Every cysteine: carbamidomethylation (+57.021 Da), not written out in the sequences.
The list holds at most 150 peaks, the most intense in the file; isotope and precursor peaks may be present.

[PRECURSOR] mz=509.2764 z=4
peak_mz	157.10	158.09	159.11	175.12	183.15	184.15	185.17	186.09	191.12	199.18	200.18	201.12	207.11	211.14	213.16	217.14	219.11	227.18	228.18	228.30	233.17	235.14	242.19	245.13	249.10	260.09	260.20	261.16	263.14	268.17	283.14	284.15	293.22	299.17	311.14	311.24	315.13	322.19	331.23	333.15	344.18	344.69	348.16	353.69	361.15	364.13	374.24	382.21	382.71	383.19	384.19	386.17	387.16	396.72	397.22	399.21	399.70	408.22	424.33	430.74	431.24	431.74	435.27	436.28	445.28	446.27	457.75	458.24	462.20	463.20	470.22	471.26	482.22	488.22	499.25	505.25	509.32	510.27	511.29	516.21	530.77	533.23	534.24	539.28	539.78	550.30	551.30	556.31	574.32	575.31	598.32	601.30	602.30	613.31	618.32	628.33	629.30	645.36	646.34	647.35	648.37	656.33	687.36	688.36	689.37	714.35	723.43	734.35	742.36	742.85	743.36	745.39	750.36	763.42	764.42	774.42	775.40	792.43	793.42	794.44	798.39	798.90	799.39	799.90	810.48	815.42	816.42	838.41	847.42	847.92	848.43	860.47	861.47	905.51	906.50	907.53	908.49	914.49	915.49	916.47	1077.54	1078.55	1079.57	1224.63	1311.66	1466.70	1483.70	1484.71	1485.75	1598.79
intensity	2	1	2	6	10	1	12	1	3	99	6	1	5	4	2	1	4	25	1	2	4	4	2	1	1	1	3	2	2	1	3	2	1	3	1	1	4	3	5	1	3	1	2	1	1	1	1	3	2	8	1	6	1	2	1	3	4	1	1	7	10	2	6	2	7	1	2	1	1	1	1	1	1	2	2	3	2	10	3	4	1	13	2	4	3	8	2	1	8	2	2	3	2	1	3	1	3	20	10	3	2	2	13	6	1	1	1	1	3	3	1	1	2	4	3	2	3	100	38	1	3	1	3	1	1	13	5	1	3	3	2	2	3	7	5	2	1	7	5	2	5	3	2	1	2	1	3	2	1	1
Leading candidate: VLKPLGDSFYVQHDIFR, very high
Modifications: none
Chemical formula: C96H144N24O25
Monoisotopic mass: 2033.0734 Da
Mass error: +1.5 ppm
Share of listed intensity explained: 22%
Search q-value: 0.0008
Order not fixed by the main ion series: V1-L2, P4-L5, G6-D7
Ion assignments: y1-17 at 158.09; y1 at 175.12; a2 at 185.17; b4-17(2+) at 211.14; b2 at 213.16; y2 at 322.19; y5(2+) at 344.18; y5(2+) isotope at 344.69; y6-18(2+) at 399.21; y6-17(2+) at 399.70; y6(2+) at 408.22; y3 at 435.27; y3 isotope at 436.28; y7(2+) at 457.75; y7(2+) isotope at 458.24; y8-17(2+) at 530.77; y8(2+) at 539.28; y8(2+) isotope at 539.78; y4 at 550.30; y4 isotope at 551.30; y10(2+) at 656.33; y5 at 687.36; y5 isotope at 688.36; y5 2nd isotope at 689.37; y12(2+) at 742.36; y6-17 at 798.39; y6-17 isotope at 799.39; b8 at 810.48; y6 at 815.42; y6 isotope at 816.42; y14-18(2+) at 838.41; y14(2+) at 847.42; y14(2+) isotope at 847.92; y14(2+) 2nd isotope at 848.43; y7 at 914.49; y7 isotope at 915.49; y8 at 1077.54; y8 isotope at 1078.55; y9 at 1224.63; y10 at 1311.66; y12 at 1483.70; y12 isotope at 1484.71

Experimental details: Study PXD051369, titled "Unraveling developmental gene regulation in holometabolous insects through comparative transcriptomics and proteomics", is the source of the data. The sample was sourced from Bombyx mori. Recorded for this sample: material: whole animal; time: egg, freshly laid (white); stage: egg. Peptides were generated by digestion with trypsin. Spectra were acquired by HCD fragmentation; the instrument was Orbitrap Exploris 480.